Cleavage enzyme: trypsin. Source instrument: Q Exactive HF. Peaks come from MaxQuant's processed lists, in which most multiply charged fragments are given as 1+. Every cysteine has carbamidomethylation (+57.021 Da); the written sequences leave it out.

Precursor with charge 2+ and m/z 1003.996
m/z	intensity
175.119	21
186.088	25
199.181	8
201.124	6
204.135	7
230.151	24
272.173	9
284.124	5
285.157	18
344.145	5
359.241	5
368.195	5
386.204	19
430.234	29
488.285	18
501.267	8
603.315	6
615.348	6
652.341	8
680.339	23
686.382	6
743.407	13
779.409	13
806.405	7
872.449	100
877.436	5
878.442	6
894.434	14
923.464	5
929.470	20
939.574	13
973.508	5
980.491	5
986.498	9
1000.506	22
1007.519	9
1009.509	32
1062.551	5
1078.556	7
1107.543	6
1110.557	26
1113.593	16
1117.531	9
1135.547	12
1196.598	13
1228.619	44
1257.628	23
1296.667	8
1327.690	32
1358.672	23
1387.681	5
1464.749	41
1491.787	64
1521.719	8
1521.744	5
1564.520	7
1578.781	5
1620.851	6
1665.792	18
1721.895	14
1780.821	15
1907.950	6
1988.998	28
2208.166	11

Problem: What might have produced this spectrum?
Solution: LLDSGYTFTHPTADEAIR (firm)

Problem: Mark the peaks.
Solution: y8+ (872.449) | y9+ (1009.509) | y10+ (1110.557) | y12+ (1358.672) | y11+ (1257.628) | y1+ (175.119) | y4+ (488.285) | y15+ (1665.792) | y16+ (1780.821) | b10+ (1135.547) | b10-H2O+ (1117.531) | a2+ (199.181) | y5+ (603.315) | y13+ (1521.744) | y3+ (359.241)

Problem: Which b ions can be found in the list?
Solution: b10.

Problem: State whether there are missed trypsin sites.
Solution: None were missed.